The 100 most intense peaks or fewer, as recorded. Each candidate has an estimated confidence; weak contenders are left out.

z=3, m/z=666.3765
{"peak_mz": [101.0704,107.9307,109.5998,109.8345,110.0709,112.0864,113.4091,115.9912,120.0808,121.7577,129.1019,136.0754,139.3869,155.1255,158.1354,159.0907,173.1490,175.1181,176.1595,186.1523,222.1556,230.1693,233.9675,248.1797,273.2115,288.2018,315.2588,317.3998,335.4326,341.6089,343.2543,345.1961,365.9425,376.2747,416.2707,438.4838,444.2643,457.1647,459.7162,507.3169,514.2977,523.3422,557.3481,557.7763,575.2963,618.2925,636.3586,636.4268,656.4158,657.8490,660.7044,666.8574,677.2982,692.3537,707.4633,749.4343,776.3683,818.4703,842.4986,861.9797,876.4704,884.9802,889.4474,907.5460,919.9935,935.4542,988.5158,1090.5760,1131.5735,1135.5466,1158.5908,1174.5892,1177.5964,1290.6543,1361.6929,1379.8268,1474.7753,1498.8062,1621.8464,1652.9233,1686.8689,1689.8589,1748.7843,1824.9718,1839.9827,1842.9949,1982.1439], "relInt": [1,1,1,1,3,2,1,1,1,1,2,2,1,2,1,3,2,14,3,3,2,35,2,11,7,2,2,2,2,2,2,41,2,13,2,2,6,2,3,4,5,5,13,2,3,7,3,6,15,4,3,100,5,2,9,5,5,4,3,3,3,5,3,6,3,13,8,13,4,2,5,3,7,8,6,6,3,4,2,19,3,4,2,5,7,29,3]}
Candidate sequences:
- [TMT6plex]-N[Deamidated]GTDK[TMT6plex]DAEALFK[TMT6plex] (prob. 99%)
Error: -0.4 ppm
Intensity explained: 32%
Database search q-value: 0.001
Observed mass: 1996.108 Da
Order not fixed by the main ion series: G2-D4, K5-D6, A7-E8
Labelled peaks: y1 (376.2747), y2 (523.3422), y3 (636.4268), y4 (707.4633), y6 (907.5460), y8 (1379.8268), y11 (1652.9233), b1 (345.1961), b4 (618.2925), b6 (1090.5760), b8 (1290.6543), b9 (1361.6929), b10 (1474.7753), b11 (1621.8464), precursor-17^3 (660.7044), F immonium (120.0808), tag ion (230.1693)

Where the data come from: This one is from Canis lupus familiaris. Sample details: strain: MDCK-II. enzyme=trypsin. The data come from Orbitrap Fusion Lumos.